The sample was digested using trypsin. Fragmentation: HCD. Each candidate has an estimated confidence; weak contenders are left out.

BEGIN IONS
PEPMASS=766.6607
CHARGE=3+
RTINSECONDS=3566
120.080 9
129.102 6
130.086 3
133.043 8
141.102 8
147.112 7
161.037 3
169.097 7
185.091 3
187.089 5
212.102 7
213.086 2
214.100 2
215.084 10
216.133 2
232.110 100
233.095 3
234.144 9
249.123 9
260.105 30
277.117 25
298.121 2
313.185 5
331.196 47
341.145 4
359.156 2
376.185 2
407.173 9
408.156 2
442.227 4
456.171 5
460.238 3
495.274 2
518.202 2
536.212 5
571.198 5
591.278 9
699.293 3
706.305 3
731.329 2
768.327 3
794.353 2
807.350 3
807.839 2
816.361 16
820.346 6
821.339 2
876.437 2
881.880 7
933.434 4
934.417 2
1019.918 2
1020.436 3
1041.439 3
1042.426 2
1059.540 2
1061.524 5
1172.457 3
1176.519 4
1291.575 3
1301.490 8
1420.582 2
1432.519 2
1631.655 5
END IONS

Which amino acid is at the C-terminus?
Lysine [K].

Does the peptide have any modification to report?
Yes, it carries carbamidomethylation on C1 and deamidation on N9.

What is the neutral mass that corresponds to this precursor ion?
2296.960 Da = 3 × (m/z − 1.00728).

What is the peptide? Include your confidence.
#1 C[+57.0215]VFEMPNEN[+0.9840]DKLNDMEPSK (0.90)
#2 C[+57.0215]VFEMPN[+0.9840]ENDKLNDMEPSK (0.10)

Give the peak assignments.
120.080 = F immonium; 129.102 = y1-H2O; 130.086 = y1-NH3; 133.043 = a1; 147.112 = y1; 185.091 = int. PS; 212.102 = int. PN; 216.133 = y2-H2O; 232.110 = a2; 234.144 = y2; 249.123 = int. FE-CO; 260.105 = b2; 277.117 = int. FE; 313.185 = y3-H2O; 331.196 = y3; 341.145 = int. PNE; 359.156 = int. N[+0.9840]DK; 376.185 = int. VFE; 407.173 = b3; 408.156 = int. FEM; 442.227 = y4-H2O; 456.171 = int. PNEN[+0.9840]; 460.238 = y4; 518.202 = b4-H2O; 536.212 = b4; 571.198 = int. PNEN[+0.9840]D; 591.278 = y5; 699.293 = int. PNEN[+0.9840]DK; 706.305 = y6; 807.350 = y14-H2O²⁺; 816.361 = y14²⁺; 820.346 = y7; 881.880 = y15²⁺; 933.434 = y8; 1061.524 = y9; 1291.575 = y11

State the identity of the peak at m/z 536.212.
The peak at m/z 536.212 is the ion b4, which here means the first 4 residues (CVFE), charge 1+.

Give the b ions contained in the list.
b2, b3 and b4.